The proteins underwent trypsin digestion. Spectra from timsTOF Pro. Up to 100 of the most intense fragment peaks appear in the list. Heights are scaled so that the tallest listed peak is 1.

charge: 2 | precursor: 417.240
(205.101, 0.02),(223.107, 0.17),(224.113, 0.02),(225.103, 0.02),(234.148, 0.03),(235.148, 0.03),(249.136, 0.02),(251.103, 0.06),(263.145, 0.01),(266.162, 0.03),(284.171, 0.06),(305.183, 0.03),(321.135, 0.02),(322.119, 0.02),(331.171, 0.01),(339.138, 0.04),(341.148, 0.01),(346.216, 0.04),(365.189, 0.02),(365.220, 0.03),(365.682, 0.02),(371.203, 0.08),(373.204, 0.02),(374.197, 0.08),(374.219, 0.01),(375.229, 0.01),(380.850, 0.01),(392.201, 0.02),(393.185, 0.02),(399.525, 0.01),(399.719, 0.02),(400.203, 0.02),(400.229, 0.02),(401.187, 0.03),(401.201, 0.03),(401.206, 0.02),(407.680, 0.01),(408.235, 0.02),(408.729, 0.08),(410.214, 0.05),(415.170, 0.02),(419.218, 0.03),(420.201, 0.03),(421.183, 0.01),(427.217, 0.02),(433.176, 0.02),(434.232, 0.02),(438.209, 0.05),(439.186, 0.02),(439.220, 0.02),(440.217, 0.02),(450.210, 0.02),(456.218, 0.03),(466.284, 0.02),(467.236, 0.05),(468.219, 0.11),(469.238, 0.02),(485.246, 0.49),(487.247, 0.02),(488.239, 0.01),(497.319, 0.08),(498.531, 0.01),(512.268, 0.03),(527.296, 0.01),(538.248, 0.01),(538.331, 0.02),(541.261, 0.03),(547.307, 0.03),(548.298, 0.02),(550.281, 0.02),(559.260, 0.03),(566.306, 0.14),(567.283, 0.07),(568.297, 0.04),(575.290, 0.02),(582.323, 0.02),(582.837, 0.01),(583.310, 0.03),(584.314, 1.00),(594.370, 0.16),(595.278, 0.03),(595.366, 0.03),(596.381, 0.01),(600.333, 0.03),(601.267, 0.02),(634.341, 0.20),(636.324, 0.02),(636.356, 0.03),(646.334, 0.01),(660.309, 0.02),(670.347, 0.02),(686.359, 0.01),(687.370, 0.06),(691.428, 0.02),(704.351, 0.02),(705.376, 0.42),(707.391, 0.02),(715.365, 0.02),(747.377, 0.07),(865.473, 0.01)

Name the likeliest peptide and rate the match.
KASLEASK
Assignment confidence: secure, 99%

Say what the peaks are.
y2 234.15; y3 305.18; precursor-H2O++ 408.24; precursor-NH3++ 408.73; y4 434.23; b5-NH3 512.27; y5 547.31; b6-H2O 582.32; b6-NH3 583.31; b6 600.33; y6 634.34; b7-NH3 670.35; b7 687.37; y7 705.38